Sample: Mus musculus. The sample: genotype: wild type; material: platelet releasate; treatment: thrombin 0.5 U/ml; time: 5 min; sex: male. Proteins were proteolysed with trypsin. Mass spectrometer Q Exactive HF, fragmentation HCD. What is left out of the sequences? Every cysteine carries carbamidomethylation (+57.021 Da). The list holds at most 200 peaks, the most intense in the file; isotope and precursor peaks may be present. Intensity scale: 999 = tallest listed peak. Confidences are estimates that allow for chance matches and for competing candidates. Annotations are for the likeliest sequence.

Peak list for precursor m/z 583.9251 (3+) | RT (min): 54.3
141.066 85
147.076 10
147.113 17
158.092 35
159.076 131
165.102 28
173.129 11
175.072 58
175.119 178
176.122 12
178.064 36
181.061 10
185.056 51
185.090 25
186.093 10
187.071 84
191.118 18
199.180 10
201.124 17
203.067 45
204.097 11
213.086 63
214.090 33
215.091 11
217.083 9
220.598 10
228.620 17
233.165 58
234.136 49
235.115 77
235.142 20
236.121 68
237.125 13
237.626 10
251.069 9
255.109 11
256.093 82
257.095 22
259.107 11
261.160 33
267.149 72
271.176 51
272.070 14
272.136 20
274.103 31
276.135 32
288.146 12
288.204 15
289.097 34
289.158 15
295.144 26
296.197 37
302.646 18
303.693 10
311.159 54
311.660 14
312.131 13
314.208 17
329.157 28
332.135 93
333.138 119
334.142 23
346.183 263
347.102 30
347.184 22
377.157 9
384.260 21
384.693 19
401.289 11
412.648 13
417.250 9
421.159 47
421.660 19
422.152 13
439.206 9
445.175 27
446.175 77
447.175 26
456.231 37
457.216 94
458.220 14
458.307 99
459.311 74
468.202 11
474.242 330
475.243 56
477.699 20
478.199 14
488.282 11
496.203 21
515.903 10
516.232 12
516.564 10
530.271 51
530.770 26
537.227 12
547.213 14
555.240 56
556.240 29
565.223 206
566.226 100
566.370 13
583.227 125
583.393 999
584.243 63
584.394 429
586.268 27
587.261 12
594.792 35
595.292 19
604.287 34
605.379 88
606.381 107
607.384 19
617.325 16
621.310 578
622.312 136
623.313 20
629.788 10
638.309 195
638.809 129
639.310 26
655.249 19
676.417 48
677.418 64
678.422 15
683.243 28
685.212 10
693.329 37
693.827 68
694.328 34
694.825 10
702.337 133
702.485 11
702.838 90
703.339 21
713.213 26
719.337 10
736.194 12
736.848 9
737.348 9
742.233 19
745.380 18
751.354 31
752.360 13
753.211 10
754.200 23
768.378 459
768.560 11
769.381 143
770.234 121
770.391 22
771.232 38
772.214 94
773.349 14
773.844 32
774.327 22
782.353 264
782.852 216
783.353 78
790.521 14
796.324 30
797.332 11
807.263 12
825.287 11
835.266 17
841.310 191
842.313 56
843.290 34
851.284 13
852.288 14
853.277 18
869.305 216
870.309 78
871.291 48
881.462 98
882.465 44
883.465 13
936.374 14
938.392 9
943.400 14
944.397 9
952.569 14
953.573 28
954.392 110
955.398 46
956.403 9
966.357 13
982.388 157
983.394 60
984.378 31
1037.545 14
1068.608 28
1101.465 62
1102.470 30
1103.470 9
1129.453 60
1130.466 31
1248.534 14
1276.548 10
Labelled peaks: 158.092 [y1-NH3] | 159.076 [a2] | 175.119 [y1] | 176.122 [y1 iso1] | 187.071 [b2] | 233.165 [internal-LF-CO] | 261.160 [internal-LF] | 267.149 [internal-FF-CO] | 272.136 [y2-NH3] | 276.135 [internal-FQ] | 289.097 [internal-CQ] | 289.158 [y2] | 295.144 [internal-FF] | 302.646 [y5-NH3(2+)] | 311.159 [y5(2+)] | 311.660 [y5(2+) iso1] | 329.157 [y3-NH3] | 346.183 [y3] | 347.102 [b3] | 347.184 [y3 iso1] | 384.693 [y6(2+)] | 417.250 [internal-GVLF] | 456.231 [y4-H2O] | 457.216 [y4-NH3] | 458.220 [y4-NH3 iso1] | 474.242 [y4] | 475.243 [y4 iso1] | 594.792 [y10(2+)] | 595.292 [y10(2+) iso1] | 604.287 [y5-NH3] | 621.310 [y5] | 622.312 [y5 iso1] | 623.313 [y5 iso2] | 629.788 [y11-NH3(2+)] | 638.309 [y11(2+)] | 638.809 [y11(2+) iso1] | 639.310 [y11(2+) iso2] | 693.329 [y12-H2O(2+)] | 693.827 [y12-NH3(2+)] | 694.328 [y12-NH3(2+) iso1] | 694.825 [y12-NH3(2+) iso2] | 702.337 [y12(2+)] | 702.838 [y12(2+) iso1] | 703.339 [y12(2+) iso2] | 713.213 [b6] | 751.354 [y6-NH3] | 752.360 [y6-NH3 iso1] | 753.211 [b7-NH3] | 768.378 [y6] | 769.381 [y6 iso1] | 770.234 [b7] | 770.391 [y6 iso2] | 771.232 [b7 iso1] | 773.349 [y13-H2O(2+)] | 773.844 [y13-NH3(2+)] | 782.353 [y13(2+)] | 782.852 [y13(2+) iso1] | 783.353 [y13(2+) iso2] | 841.310 [a8] | 842.313 [a8 iso1] | 869.305 [b8] | 870.309 [b8 iso1] | 881.462 [y7] | 882.465 [y7 iso1] | 883.465 [y7 iso2] | 954.392 [a9] | 955.398 [a9 iso1] | 956.403 [a9 iso2] | 982.388 [b9] | 983.394 [b9 iso1] | 1037.545 [y9] | 1101.465 [a10] | 1102.470 [a10 iso1] | 1103.470 [a10 iso2] | 1129.453 [b10] | 1130.466 [b10 iso1]
Matches: {"GECQSEGVLFFQGNR and a sodium ion in place of a proton (+21.982 Da), position not fixed by the fragments": 0.90}